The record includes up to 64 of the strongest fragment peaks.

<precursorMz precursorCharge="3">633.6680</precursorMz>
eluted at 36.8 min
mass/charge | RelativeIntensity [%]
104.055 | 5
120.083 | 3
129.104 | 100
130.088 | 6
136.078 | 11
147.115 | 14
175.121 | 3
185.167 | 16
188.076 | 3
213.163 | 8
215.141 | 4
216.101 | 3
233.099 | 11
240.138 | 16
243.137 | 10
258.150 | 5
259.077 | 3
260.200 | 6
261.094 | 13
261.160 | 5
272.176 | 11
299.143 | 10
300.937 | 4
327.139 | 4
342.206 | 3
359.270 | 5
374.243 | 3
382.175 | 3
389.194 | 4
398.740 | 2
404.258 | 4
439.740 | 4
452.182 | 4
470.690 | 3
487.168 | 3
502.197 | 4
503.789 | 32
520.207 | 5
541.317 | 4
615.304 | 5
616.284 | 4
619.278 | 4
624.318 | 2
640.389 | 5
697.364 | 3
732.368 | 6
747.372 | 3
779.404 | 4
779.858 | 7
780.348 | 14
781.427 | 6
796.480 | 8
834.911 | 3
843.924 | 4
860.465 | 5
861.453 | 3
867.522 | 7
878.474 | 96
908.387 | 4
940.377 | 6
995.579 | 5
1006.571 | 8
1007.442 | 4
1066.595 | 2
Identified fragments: y1+ at 147.115, y2+ at 260.200, y4+ at 404.258, y5+ at 541.317, y6+ at 640.389, y8+ at 796.480, y8++ at 398.740, y9+ at 867.522, y11+ at 995.579, y16++ at 779.404, y17++ at 843.924, b2+ at 213.163, b3+ at 342.206, y1-H2O+ at 129.104, y1-NH3+ at 130.088, y15-NH3++ at 697.364, y17-H2O++ at 834.911, a2+ at 185.167, immonium M at 104.055
Likeliest peptide: IVEM[Oxidation]QSEAGAAGVVHGSLK
Estimated probability: 99%
Mods: oxidation on M4
Calculated monoisotopic mass: 1897.9568 Da
Mass error: +13.4 ppm
Share of listed intensity explained: 36%
Backbone bonds with an ion: 10 of 18
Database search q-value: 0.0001
Organism: Carnobacterium maltaromaticum
Looks chimeric with: MEKPGSYDVLK/2 at m/z 633.83, with b2+ at 261.094, y3+ at 359.270, b3+ at 389.194, y8+ at 878.474, y9+ at 1006.571

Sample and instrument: The sample: material: bacterial cells; medium: meat simulation medium; time: exponential growth phase. The digest was prepared with trypsin. Acquisition: HCD on Q Exactive HF-X.